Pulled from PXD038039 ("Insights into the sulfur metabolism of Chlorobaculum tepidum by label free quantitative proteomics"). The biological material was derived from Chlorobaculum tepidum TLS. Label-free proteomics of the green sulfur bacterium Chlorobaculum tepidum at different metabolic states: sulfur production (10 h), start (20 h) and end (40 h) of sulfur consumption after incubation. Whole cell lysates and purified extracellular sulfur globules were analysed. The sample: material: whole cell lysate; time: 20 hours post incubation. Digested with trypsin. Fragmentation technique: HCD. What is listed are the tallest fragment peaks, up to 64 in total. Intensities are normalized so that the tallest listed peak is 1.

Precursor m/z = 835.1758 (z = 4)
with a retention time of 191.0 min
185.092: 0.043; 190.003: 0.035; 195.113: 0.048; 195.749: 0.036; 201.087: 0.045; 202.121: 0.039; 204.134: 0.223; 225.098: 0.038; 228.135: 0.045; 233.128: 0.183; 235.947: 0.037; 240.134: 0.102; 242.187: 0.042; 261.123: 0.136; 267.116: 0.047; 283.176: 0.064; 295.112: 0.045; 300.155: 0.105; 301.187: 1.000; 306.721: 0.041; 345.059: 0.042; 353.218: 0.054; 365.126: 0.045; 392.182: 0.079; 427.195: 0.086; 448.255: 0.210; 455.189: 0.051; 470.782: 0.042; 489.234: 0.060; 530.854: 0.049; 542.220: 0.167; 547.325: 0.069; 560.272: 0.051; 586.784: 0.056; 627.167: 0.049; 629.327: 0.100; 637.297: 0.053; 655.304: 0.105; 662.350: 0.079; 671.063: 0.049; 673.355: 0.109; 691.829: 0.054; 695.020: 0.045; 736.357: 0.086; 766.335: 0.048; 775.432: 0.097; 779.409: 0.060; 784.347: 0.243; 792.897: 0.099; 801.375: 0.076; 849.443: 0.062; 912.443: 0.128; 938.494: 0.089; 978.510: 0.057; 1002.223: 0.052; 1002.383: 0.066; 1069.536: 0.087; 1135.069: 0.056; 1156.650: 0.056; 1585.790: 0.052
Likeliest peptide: TTDHSLEKPYIDALIKEWQMYLDVFPGK 0.99
PTMs: none
Formula: C155H233N35O45S
Theoretical neutral mass: 3336.6741 Da
Error: +0.0 ppm
Share of listed intensity explained: 76%
Protein match: Coproporphyrinogen-III oxidase (hemN, Q8KFF5)
Residues: 79-106
Residues whose order the peaks leave open: T1-H4, P9-Y10, I11-A13, K16-Q19, G27-K28
Identified fragments: 185.09 (b2-H2O) | 204.13 (y2) | 225.10 (int(HS)) | 233.13 (int(PY-CO)) | 242.19 (int(IK)) | 261.12 (int(PY)) | 267.12 (int(MY-CO)) | 283.18 (y3-H2O) | 295.11 (int(MY)) | 300.16 (int(IDA)) | 301.19 (y3) | 392.18 (int(YID)) | 427.20 (a4) | 448.26 (y4) | 455.19 (b4) | 489.23 (int(PYID)) | 542.22 (b5) | 547.33 (y5) | 560.27 (int(PYIDA)) | 586.78 (b10++) | 637.30 (b6-H2O) | 655.30 (b6) | 662.35 (y6) | 673.36 (int(PYIDAL)) | 691.83 (b12-H2O++) | 736.36 (b13++) | 766.34 (b7-H2O) | 775.43 (y7) | 784.35 (b7) | 792.90 (b14++) | 849.44 (b15++) | 912.44 (b8) | 938.49 (y8) | 1069.54 (y9) | 1135.07 (b19++)